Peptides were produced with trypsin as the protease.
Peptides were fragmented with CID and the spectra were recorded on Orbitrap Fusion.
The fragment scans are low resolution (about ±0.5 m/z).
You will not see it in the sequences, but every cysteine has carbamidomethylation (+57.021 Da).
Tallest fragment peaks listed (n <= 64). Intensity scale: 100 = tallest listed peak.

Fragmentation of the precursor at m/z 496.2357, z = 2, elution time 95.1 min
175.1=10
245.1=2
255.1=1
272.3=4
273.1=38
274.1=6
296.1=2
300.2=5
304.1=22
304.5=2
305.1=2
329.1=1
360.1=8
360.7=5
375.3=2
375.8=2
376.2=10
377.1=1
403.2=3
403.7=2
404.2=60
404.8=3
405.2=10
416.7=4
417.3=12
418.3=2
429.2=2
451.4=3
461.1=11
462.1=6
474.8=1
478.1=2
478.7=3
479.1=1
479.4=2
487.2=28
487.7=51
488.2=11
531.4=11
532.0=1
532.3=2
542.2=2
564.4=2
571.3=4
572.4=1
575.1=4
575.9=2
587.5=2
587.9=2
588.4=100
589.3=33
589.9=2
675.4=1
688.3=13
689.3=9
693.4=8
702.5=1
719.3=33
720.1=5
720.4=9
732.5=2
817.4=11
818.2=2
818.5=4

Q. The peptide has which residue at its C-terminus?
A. R, that is, arginine.

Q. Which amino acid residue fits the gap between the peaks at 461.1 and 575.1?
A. They sit 114.0 apart, and that matches asparagine (N) (residue mass 114.0).

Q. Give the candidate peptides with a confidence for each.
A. [Formyl]-MLMGNLER
Assignment confidence: highly likely, 90%

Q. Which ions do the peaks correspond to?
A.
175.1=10 y1
245.1=2 a2
255.1=1 unassigned
272.3=4 unassigned
273.1=38 b2
274.1=6 unassigned
296.1=2 unassigned
300.2=5 unassigned
304.1=22 y2
304.5=2 unassigned
305.1=2 unassigned
329.1=1 unassigned
360.1=8 unassigned
360.7=5 unassigned
375.3=2 unassigned
375.8=2 unassigned
376.2=10 a3
377.1=1 unassigned
403.2=3 unassigned
403.7=2 unassigned
404.2=60 b3
404.8=3 unassigned
405.2=10 unassigned
416.7=4 y7(2+)
417.3=12 y3
418.3=2 y3 M+1
429.2=2 unassigned
451.4=3 unassigned
461.1=11 b4
462.1=6 unassigned
474.8=1 unassigned
478.1=2 unassigned
478.7=3 unassigned
479.1=1 unassigned
479.4=2 unassigned
487.2=28 unassigned
487.7=51 precursor-H2O(2+)
488.2=11 unassigned
531.4=11 y4
532.0=1 unassigned
532.3=2 unassigned
542.2=2 unassigned
564.4=2 unassigned
571.3=4 y5-NH3
572.4=1 y5-NH3 M+1
575.1=4 b5
575.9=2 b5 M+1
587.5=2 unassigned
587.9=2 unassigned
588.4=100 y5
589.3=33 y5 M+1
589.9=2 unassigned
675.4=1 unassigned
688.3=13 b6
689.3=9 unassigned
693.4=8 unassigned
702.5=1 unassigned
719.3=33 y6
720.1=5 unassigned
720.4=9 unassigned
732.5=2 unassigned
817.4=11 b7
818.2=2 unassigned
818.5=4 unassigned